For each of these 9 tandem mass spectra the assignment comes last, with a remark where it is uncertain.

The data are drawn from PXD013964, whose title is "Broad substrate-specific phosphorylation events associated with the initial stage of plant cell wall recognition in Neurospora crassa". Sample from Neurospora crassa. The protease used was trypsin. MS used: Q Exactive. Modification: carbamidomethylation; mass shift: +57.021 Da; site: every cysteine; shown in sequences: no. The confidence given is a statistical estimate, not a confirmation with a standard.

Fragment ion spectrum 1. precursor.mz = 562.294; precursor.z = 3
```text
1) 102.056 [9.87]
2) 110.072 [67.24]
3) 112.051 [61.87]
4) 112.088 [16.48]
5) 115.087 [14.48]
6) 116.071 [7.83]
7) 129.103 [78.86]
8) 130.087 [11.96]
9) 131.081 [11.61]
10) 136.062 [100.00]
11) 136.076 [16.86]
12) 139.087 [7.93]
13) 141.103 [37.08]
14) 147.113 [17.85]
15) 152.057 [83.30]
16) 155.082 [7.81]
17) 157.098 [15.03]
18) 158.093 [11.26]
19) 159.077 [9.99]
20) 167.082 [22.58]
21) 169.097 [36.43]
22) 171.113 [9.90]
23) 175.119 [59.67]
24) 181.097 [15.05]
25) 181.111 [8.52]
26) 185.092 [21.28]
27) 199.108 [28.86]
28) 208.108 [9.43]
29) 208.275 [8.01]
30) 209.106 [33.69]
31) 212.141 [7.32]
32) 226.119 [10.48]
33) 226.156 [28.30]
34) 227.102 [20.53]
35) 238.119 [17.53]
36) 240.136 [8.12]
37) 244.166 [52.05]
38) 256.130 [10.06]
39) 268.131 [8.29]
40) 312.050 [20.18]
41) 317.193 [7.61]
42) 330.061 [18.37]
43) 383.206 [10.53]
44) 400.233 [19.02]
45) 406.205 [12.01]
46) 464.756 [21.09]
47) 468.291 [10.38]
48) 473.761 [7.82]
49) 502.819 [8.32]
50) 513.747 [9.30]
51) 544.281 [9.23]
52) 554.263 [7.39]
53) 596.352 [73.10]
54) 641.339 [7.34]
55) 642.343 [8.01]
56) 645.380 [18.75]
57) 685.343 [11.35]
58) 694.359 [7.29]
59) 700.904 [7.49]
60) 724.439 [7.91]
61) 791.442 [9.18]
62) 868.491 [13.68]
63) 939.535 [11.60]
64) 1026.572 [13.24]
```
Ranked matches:
* APEPTSPS[+79.9663]PIKQKPK - 80%
* APEPTS[+79.9663]PSPIKQKPK - 10%
* anything else - 10%
From protein: RanBD1 domain-containing protein (NCU06644, Q1K6W4)
Species: Neurospora crassa
Fragment assignments (first sequence): 102.056 [imm. E]; 129.103 [y1-H2O]; 130.087 [y1-NH3]; 141.103 [a2]; 147.113 [y1]; 169.097 [b2]; 226.156 [y2-H2O]; 244.166 [y2]; 502.819 [y9-H3PO4++]; 645.380 [y12-H3PO4++]; 694.359 [y12++]

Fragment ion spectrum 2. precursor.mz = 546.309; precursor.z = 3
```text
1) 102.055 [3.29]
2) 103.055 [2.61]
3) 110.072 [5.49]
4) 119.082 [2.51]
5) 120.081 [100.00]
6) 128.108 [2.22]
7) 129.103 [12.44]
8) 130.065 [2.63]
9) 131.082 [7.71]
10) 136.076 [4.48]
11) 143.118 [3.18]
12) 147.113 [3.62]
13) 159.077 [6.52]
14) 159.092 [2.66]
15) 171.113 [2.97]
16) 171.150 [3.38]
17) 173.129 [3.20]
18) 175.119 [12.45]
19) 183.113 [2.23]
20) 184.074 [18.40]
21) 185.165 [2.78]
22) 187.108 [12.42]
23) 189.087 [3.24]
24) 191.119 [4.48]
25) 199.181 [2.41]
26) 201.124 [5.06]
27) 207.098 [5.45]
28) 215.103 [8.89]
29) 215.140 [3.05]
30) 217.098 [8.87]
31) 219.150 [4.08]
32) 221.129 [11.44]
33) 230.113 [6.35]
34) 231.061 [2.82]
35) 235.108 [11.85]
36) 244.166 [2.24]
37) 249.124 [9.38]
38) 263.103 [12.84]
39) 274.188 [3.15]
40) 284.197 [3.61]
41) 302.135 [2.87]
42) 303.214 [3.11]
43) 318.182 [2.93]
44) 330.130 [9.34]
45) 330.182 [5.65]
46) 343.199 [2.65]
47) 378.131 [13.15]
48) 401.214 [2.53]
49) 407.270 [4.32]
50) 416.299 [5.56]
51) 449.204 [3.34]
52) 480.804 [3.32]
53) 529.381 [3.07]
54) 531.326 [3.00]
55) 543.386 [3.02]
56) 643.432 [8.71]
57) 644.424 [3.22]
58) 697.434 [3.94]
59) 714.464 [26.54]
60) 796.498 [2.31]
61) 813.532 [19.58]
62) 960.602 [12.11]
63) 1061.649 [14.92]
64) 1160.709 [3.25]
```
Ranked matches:
* FDDVVTFVANIIKR - 99%
Molecular formula: C76H121N19O21
Explained intensity: 69%
From protein: DUF1688-domain-containing protein (NCU01240, V5IMX0)
Species: Neurospora crassa
Fragment assignments: 120.081 [imm. F]; 143.118 [VA-CO internal]; 171.113 [VA internal]; 173.129 [VT-CO internal]; 175.119 [y1]; 183.113 [VT-H2O internal]; 187.108 [DV-CO internal]; 201.124 [VT internal]; 215.103 [DV internal]; 221.129 [TF-CO internal]; 231.061 [DD internal]; 235.108 [a2]; 249.124 [TF internal]; 263.103 [b2]; 303.214 [y2]; 318.182 [FVA internal]; 330.130 [DDV internal]; 378.131 [b3]; 407.270 [y7++]; 416.299 [y3]; 480.804 [y8++]; 529.381 [y4]; 531.326 [y9++]; 643.432 [y5]; 697.434 [y6-NH3]; 714.464 [y6]; 796.498 [y7-NH3]; 813.532 [y7]; 960.602 [y8]; 1061.649 [y9]; 1160.709 [y10]

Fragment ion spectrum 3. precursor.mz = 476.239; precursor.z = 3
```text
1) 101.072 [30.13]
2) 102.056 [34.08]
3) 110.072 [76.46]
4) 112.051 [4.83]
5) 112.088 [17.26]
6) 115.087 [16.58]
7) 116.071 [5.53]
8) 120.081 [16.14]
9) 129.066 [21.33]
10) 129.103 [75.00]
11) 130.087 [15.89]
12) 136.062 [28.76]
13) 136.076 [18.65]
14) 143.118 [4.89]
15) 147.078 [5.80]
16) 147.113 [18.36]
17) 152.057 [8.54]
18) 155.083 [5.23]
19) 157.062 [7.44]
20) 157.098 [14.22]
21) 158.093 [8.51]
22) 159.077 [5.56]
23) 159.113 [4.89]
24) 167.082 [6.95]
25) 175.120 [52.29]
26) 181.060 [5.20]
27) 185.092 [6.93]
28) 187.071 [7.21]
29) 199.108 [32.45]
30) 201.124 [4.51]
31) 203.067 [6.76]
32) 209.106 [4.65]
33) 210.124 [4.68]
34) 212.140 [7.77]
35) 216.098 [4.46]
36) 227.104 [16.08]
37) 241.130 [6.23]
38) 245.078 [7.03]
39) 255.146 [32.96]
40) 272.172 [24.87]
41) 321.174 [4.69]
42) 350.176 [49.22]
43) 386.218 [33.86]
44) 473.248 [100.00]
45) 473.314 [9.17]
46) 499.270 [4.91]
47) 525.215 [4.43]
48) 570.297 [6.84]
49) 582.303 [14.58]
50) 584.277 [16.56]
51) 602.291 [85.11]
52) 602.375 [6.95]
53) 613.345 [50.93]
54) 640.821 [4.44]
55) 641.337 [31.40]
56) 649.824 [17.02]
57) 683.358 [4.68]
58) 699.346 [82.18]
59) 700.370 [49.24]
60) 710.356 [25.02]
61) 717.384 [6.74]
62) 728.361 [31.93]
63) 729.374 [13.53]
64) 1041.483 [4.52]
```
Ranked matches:
* GATRPSASPESNPR - 99%
Molecular formula: C57H95N21O22
Explained intensity: 67%
From protein: Uncharacterized protein (NCU09370, V5IQW5)
Species: Neurospora crassa
Fragment assignments: 101.072 [a2]; 102.056 [imm. E]; 112.088 [imm. R-NH3]; 129.066 [b2]; 157.098 [PS-CO internal]; 158.093 [y1-NH3]; 159.077 [SA internal]; 167.082 [PS-H2O internal]; 175.120 [y1]; 185.092 [PS internal]; 199.108 [PE-CO internal]; 227.104 [PE internal]; 255.146 [y2-NH3]; 272.172 [y2]; 321.174 [b7++]; 350.176 [y6++]; 386.218 [b4]; 473.248 [y4]; 570.297 [b6]; 584.277 [y5-H2O]; 602.291 [y5]; 613.345 [a7]; 640.821 [y12-H2O++]; 641.337 [b7]; 649.824 [y12++]; 699.346 [y6]; 700.370 [a8]; 710.356 [b8-H2O]; 728.361 [b8]; 1041.483 [b11]

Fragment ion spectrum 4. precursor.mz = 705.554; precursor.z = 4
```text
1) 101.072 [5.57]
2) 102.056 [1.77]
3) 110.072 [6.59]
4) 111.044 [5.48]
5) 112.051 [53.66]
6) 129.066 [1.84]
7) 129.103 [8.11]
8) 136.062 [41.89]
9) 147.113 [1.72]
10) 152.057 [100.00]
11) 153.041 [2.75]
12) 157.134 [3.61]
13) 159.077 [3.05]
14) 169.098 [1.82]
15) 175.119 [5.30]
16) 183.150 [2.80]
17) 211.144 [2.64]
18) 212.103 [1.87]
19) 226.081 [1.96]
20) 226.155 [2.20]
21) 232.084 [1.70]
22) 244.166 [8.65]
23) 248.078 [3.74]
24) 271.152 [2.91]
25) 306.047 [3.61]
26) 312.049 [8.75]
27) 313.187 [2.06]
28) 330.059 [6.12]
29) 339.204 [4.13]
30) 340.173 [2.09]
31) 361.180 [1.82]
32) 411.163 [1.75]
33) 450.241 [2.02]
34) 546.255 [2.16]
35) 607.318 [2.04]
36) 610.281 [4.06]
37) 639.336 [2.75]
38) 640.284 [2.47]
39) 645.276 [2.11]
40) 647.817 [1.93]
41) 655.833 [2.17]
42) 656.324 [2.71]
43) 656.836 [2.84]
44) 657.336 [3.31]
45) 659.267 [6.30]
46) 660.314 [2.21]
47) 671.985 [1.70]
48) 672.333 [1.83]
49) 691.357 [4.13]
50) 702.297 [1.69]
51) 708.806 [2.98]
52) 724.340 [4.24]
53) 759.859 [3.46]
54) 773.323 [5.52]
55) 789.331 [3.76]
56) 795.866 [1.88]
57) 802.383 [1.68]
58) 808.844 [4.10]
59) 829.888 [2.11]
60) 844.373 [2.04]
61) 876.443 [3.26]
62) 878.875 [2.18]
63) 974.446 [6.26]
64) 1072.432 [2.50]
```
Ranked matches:
* RNS[+79.9663]QGDVTHNQVEAASAGQSGPHS[+79.9663]PK - 95%
Molecular formula: C107H173N39O47P2
Explained intensity: 23%
From protein: Nuc-1 negative regulatory protein preg (preg, Q06712)
Species: Neurospora crassa
Fragment assignments: 101.072 [imm. Q]; 102.056 [imm. E]; 110.072 [imm. H]; 129.103 [y1-H2O]; 147.113 [y1]; 226.155 [y2-H2O]; 244.166 [y2]; 271.152 [b2]; 313.187 [y3-H3PO4]; 340.173 [b3-H3PO4]; 411.163 [y3]; 546.255 [b10-H3PO4++]; 610.281 [b11-H3PO4++]; 640.284 [b6-H3PO4]; 645.276 [y5]; 659.267 [b11++]; 691.357 [y7-H3PO4]; 702.297 [y6]; 708.806 [b12++]; 724.340 [b13-H3PO4++]; 759.859 [b14-H3PO4++]; 773.323 [b13++]; 789.331 [y7]; 808.844 [b14++]; 878.875 [b16-H2O++]

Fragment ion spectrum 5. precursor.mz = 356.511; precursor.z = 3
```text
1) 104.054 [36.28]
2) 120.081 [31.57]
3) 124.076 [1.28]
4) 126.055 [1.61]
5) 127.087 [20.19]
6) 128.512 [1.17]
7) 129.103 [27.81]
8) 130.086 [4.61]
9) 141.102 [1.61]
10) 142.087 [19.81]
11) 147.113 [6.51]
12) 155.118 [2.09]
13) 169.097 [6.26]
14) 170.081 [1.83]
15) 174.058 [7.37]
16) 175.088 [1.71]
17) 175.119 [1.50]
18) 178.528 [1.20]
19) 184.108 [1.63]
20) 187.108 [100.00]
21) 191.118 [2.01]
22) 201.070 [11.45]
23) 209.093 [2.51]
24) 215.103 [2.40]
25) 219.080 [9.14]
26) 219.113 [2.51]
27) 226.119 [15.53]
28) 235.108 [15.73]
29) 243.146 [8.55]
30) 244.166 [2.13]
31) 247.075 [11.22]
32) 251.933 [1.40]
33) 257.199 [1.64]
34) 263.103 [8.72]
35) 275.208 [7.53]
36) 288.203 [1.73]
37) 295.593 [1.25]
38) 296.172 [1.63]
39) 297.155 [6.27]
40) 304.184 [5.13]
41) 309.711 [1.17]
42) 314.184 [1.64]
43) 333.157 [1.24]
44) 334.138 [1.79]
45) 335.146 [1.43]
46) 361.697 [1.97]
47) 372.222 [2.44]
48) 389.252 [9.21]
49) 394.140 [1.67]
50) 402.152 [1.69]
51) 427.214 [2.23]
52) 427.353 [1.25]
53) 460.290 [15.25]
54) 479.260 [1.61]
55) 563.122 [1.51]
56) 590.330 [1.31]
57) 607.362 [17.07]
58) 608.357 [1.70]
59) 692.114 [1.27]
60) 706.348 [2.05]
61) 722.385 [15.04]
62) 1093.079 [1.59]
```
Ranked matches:
* DVMDFANKK - 99%
Molecular formula: C46H74N12O15S
Explained intensity: 73%
From protein: Mitochondrial-processing peptidase subunit beta (pep, P11913)
Species: Neurospora crassa
Fragment assignments: 104.054 [imm. M]; 120.081 [imm. F]; 129.103 [y1-H2O]; 130.086 [y1-NH3]; 147.113 [y1]; 187.108 [a2]; 191.118 [FA-CO internal]; 215.103 [b2]; 219.080 [MD-CO internal]; 219.113 [FA internal]; 235.108 [DF-CO internal]; 243.146 [NK internal]; 247.075 [MD internal]; 257.199 [y2-H2O]; 263.103 [DF internal]; 275.208 [y2]; 304.184 [y5++]; 314.184 [ANK internal]; 333.157 [FAN internal]; 334.138 [DFA internal]; 361.697 [y6++]; 372.222 [y3-NH3]; 389.252 [y3]; 427.214 [y7++]; 460.290 [y4]; 590.330 [y5-NH3]; 607.362 [y5]; 722.385 [y6]

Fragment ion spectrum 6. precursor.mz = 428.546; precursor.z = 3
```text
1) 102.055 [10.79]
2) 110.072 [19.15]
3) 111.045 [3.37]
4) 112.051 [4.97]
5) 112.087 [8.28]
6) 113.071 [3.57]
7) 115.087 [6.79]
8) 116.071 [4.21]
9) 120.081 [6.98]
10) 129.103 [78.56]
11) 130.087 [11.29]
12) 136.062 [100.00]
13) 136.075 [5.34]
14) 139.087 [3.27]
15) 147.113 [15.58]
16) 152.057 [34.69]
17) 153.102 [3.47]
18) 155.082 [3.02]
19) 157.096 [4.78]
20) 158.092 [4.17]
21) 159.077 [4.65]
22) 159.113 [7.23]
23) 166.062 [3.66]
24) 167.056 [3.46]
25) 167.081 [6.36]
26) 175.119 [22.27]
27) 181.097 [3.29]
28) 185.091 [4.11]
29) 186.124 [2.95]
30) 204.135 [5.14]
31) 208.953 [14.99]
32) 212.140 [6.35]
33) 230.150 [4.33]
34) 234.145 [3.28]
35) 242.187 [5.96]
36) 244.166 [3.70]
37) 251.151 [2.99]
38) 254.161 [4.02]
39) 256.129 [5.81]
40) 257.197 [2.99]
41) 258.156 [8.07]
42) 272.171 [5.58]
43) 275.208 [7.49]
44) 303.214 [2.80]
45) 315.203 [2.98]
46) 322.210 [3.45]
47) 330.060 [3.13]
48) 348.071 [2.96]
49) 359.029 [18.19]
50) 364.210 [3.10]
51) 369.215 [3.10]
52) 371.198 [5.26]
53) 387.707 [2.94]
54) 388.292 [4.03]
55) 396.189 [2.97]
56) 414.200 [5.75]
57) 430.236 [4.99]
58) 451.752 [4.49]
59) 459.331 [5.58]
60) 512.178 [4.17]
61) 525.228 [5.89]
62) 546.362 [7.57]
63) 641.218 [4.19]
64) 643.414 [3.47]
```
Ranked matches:
* KTS[+79.9663]DEPSALKK - 75%
* KT[+79.9663]SDEPSALKK - 10%
From protein: ATP-dependent rRNA helicase rrp-3 (rrp-3, Q7RY59)
Species: Neurospora crassa
Fragment assignments (first sequence): 102.055 [imm. E]; 129.103 [y1-H2O]; 130.087 [y1-NH3]; 147.113 [y1]; 212.140 [b2-H2O]; 230.150 [b2]; 257.197 [y2-H2O]; 275.208 [y2]; 322.210 [y6++]; 388.292 [y3]; 414.200 [b4-H3PO4]; 459.331 [y4]; 512.178 [b4]; 546.362 [y5]; 641.218 [b5]; 643.414 [y6]

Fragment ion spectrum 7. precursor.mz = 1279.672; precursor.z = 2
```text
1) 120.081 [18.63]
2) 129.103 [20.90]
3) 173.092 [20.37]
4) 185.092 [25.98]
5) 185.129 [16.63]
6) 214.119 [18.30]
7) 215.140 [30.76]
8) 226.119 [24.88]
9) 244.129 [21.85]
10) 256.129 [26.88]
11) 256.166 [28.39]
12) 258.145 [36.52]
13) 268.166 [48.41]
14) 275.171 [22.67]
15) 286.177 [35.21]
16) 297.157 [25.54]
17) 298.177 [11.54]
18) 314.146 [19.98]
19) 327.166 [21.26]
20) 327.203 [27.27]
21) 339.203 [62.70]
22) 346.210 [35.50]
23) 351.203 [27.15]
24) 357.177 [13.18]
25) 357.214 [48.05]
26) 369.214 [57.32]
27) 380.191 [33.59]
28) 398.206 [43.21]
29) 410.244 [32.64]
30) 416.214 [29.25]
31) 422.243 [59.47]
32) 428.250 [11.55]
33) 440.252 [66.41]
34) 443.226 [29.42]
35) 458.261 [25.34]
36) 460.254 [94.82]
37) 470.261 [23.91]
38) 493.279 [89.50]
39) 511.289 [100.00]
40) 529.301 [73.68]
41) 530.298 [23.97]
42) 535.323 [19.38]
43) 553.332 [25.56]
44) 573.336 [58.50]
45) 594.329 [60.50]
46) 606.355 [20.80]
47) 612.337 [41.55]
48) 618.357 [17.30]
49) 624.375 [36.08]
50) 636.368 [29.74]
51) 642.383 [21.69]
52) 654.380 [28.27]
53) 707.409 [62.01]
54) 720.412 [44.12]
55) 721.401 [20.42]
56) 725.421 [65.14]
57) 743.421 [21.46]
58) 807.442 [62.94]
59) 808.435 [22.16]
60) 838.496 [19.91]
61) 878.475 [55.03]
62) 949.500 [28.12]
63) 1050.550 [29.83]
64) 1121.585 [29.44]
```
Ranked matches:
* AALTTALTISTETYATAASFLNAQK - 99%
Molecular formula: C113H184N28O39
Explained intensity: 59%
From protein: CAP20-virulence factor (NCU03370, V5IN93)
Species: Neurospora crassa
Fragment assignments: 120.081 [imm. F]; 129.103 [y1-H2O]; 173.092 [TA internal]; 185.129 [AL internal]; 215.140 [LT internal]; 226.119 [ATA-H2O internal]; 244.129 [ATA internal]; 256.166 [b3]; 258.145 [y2-NH3]; 268.166 [ALT-H2O internal]; 275.171 [y2]; 286.177 [ALT internal]; 314.146 [NAQ internal]; 339.203 [b4-H2O]; 346.210 [y3]; 357.214 [b4]; 440.252 [b5-H2O]; 443.226 [y4-NH3]; 458.261 [b5]; 460.254 [y4]; 511.289 [b6-H2O]; 529.301 [b6]; 573.336 [y5]; 624.375 [b7-H2O]; 642.383 [b7]; 720.412 [y6]; 725.421 [b8-H2O]; 743.421 [b8]; 807.442 [y7]; 838.496 [b9-H2O]; 878.475 [y8]; 949.500 [y9]; 1050.550 [y10]; 1121.585 [y11]

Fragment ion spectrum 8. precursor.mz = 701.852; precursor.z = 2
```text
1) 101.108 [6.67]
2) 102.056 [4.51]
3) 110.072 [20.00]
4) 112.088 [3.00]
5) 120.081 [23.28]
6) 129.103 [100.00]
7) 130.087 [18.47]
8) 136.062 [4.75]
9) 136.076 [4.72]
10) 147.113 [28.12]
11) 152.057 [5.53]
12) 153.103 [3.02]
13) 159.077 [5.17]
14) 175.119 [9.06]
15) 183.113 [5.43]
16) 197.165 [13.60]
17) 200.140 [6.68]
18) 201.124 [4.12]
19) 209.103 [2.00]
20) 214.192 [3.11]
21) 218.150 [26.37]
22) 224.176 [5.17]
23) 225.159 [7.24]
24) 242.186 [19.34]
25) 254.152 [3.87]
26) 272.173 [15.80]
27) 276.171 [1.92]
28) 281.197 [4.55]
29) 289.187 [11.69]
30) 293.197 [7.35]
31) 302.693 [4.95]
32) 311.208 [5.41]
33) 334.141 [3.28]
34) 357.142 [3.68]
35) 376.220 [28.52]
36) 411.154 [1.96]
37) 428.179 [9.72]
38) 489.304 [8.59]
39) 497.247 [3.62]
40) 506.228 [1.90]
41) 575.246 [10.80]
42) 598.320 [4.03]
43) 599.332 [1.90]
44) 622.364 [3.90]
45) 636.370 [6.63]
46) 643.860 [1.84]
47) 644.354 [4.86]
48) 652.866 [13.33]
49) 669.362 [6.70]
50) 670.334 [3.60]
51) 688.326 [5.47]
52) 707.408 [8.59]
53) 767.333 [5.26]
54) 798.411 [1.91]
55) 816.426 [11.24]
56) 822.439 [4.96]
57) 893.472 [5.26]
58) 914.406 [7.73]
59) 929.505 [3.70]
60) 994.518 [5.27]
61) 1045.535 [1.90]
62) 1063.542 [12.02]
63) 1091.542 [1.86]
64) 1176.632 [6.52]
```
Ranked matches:
* KIS[+79.9663]TADAFISAAK - 98%
Molecular formula: C59H100N15O22P
Explained intensity: 70%
From protein: nicotinate phosphoribosyltransferase (nic-6, Q7SI03)
Species: Neurospora crassa
Fragment assignments: 101.108 [a1]; 120.081 [imm. F]; 129.103 [y1-H2O]; 130.087 [y1-NH3]; 147.113 [y1]; 159.077 [SA internal]; 200.140 [y2-H2O]; 201.124 [y2-NH3]; 214.192 [a2]; 218.150 [y2]; 224.176 [b2-H2O]; 225.159 [b2-NH3]; 242.186 [b2]; 289.187 [y3]; 311.208 [b3-H3PO4]; 334.141 [DAF internal]; 376.220 [y4]; 489.304 [y5]; 598.320 [b6-H3PO4]; 636.370 [y6]; 652.866 [p-H3PO4++]; 669.362 [b7-H3PO4]; 707.408 [y7]; 767.333 [b7]; 816.426 [b8-H3PO4]; 822.439 [y8]; 893.472 [y9]; 914.406 [b8]; 929.505 [b9-H3PO4]; 994.518 [y10]; 1063.542 [y11-H3PO4]; 1176.632 [y12-H3PO4]

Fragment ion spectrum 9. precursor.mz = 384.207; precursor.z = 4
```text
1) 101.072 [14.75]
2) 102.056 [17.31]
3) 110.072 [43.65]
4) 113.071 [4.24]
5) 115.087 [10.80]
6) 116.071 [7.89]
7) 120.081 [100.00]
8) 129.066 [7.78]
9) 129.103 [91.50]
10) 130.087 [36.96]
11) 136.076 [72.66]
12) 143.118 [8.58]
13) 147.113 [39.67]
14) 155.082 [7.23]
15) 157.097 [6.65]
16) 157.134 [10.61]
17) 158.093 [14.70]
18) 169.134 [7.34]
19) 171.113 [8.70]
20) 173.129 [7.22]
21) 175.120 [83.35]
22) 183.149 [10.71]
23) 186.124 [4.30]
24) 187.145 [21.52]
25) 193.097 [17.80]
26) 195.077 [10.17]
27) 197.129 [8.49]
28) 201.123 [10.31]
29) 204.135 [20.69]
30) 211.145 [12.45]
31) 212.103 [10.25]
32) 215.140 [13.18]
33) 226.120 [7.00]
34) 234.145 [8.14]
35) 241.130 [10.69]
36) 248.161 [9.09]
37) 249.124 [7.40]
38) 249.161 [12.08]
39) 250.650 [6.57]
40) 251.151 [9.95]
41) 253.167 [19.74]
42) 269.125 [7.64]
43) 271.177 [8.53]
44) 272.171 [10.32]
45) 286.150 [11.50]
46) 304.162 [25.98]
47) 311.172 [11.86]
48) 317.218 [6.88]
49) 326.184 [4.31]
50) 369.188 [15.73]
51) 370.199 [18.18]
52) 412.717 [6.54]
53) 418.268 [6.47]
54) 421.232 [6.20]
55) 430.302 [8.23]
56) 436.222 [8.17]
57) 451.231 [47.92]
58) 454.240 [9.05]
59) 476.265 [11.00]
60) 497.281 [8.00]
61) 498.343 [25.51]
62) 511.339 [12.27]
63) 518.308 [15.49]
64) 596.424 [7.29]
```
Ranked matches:
* TRKPTQEEIFER - 90%
Molecular formula: C66H108N20O22
Explained intensity: 31%
From protein: Large ribosomal subunit protein uL22m (mrpl22, Q7S5N0)
Species: Neurospora crassa
Fragment assignments: 101.072 [imm. Q]; 102.056 [imm. E]; 120.081 [imm. F]; 158.093 [y1-NH3]; 175.120 [y1]; 226.120 [y3++]; 241.130 [b2-NH3]; 286.150 [y2-H2O]; 304.162 [y2]; 412.717 [b7-NH3++]; 421.232 [b7++]; 451.231 [y3]